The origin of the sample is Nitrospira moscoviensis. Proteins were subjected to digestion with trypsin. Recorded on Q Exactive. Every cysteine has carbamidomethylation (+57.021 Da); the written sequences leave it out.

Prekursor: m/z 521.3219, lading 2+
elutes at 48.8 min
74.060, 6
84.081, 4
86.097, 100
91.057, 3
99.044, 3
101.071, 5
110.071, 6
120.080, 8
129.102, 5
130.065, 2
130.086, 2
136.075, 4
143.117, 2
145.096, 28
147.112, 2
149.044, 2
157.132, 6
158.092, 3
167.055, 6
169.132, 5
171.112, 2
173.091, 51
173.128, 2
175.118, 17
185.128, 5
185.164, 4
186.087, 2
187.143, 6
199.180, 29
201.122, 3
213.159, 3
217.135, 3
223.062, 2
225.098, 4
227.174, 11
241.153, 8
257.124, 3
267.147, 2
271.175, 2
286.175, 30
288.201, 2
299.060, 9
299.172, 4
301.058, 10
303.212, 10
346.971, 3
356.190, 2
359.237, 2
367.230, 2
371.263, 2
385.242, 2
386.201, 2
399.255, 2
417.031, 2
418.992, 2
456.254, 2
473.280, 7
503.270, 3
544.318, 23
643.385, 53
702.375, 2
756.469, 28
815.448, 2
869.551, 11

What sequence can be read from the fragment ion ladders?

Neutral mass 1040.629 Da (precursor m/z 521.3219, 2+).

y ions: C-terminus first, starting mass water plus a proton (19.018):
y1 175.118: +156.100 = R
y2 288.201: +113.083 = L/I
y3 359.237: +71.036 = A
y4 473.280: +114.043 = N
y5 544.318: +71.038 = A
y6 643.385: +99.067 = V
y7 756.469: +113.084 = L/I
y8 869.551: +113.082 = L/I
Last y -> MH+ (whole peptide): 172.09 = possibly A + T

From a start of one proton (1.007), the b ions read from the N-terminal end:
b2 173.091: +172.084 = possibly A + T
b3 286.175: +113.084 = L/I
b4 399.255: +113.080 = L/I

Putting the steps together: <172.084>LLVANALR. This is not a full sequence. L = Leu or Ile.

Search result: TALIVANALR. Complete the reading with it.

172.084: TA, 172.085 by calculation
Calculated mass 1040.634 Da; observed 1040.629 Da.

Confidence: 99%
Fragment annotation:
74.060 a1+
86.097 imm(L/I)
143.117 int VA-CO
145.096 a2+
157.132 int AL-CO
158.092 y1-NH3+
171.112 int VA
173.091 b2+
175.118 y1+
185.128 int AL
185.164 int IV-CO
186.087 int AN
199.180 int LI-CO
213.159 int IV
227.174 int LI
257.124 int ANA
271.175 y2-NH3+
286.175 b3+
288.201 y2+
299.172 int NAL
356.190 int VANA
359.237 y3+
371.263 a4+
399.255 b4+
456.254 y4-NH3+
473.280 y4+
544.318 y5+
643.385 y6+
756.469 y7+
869.551 y8+